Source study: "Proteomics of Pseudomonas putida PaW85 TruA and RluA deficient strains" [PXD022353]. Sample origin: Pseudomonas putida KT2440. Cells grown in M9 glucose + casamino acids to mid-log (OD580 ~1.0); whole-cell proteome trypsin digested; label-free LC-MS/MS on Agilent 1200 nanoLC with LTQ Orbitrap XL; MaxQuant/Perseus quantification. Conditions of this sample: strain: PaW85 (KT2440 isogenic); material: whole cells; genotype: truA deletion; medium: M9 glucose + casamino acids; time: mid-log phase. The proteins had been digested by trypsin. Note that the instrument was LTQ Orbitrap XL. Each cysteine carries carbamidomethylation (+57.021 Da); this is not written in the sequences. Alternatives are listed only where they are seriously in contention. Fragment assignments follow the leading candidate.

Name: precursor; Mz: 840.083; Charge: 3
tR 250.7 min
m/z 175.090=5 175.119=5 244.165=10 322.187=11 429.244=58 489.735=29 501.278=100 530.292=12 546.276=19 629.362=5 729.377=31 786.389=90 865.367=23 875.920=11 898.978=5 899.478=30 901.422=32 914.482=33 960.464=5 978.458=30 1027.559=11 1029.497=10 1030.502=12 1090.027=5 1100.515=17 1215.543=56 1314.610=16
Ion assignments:
175.12 y1 +R
501.28 y4 +PQT
729.38 y6 +PM
786.39 y7 +G
901.42 y8 +D
1029.50 y9 +Q
1100.52 y10 +A
1215.54 y11 +D
1314.61 y12 +V
865.37 b8
978.46 b9 +L
960.46 b9-H2O
1030.50 y9 M+1
Candidate: VMSM[Oxidation]VDSVLLLVDAQDGPMPQTR
Match confidence: 0.50
Also possible: VM[Oxidation]SMVDSVLLLVDAQDGPMPQTR (confidence 0.45)
Too few site-determining ions to place the modification firmly.
Protein's organism: Pseudomonas putida | Precursor neutral mass: 2517.227 Da